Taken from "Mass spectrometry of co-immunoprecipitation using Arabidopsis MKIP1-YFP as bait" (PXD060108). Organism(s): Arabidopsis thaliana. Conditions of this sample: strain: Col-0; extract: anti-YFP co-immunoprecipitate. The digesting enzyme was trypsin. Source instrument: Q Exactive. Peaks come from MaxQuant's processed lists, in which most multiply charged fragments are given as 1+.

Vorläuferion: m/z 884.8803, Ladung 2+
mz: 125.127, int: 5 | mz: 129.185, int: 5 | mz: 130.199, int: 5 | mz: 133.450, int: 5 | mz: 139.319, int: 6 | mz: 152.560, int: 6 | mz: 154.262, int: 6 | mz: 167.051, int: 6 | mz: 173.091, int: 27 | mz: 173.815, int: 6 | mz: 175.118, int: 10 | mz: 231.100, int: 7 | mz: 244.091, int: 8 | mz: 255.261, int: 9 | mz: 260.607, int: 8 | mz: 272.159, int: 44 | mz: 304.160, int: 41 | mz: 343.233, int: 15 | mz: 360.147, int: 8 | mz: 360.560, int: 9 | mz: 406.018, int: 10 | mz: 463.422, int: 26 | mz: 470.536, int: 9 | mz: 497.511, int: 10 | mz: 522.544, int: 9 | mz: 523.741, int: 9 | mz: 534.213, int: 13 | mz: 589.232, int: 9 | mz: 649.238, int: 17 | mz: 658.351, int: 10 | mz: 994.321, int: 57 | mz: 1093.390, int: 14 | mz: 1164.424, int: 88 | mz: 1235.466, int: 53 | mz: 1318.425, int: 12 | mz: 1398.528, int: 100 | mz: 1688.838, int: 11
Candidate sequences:
* TAVVYAAVDDDDDDER - firm
Modified residues: none
Chemical formula: C72H109N19O33
Mass error: +1.4 ppm
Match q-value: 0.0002
Order taken from the database: T1-A2
Peak assignments:
* 173.091 = b2
* 175.118 = y1
* 272.159 = b3
* 304.160 = y2
* 534.213 = y4
* 649.238 = y5
* 658.351 = b7-H2O
* 994.321 = y8
* 1093.390 = y9
* 1164.424 = y10
* 1235.466 = y11
* 1398.528 = y12